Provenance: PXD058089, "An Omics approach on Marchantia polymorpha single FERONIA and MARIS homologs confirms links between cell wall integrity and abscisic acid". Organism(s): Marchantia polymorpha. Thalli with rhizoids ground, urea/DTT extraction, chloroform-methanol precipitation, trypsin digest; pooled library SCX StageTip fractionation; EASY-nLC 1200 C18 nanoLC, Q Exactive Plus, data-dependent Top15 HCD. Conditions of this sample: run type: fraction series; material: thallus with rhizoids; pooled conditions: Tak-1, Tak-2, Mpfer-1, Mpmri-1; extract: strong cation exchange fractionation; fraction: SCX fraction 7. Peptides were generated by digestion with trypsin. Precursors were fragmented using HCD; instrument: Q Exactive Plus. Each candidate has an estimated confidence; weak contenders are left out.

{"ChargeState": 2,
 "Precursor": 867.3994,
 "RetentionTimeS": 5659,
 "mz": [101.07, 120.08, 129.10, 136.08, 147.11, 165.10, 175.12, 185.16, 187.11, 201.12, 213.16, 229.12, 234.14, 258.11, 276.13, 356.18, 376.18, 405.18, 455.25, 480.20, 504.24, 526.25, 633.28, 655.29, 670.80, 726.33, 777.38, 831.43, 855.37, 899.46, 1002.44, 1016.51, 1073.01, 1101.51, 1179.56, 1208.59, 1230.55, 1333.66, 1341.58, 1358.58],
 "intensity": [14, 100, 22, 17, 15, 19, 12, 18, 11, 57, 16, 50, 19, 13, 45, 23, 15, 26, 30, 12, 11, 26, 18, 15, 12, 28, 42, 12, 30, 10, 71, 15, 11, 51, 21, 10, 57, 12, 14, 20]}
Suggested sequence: DIFQEVFEAEYESK
Confidence: 99%
Error: +0.6 ppm; Matched intensity: 73%; Cleavages seen: 11 of 13; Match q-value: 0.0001; Residues the ladder does not order: D1-I2, Y11-E12
Fragment matches: 101.07 = Imm-Q; 120.08 = Imm-F; 129.10 = y1-H2O; 136.08 = Imm-Y; 147.11 = y1; 201.12 = a2; 229.12 = b2; 234.14 = y2; 258.11 = int QE; 276.13 = int FQ; 376.18 = b3; 405.18 = int FQE; 504.24 = b4; 526.25 = y4; 633.28 = b5; 655.29 = y5; 670.80 = y11-H2O++; 726.33 = y6; 855.37 = y7; 1002.44 = y8; 1101.51 = y9; 1230.55 = y10; 1341.58 = y11-NH3; 1358.58 = y11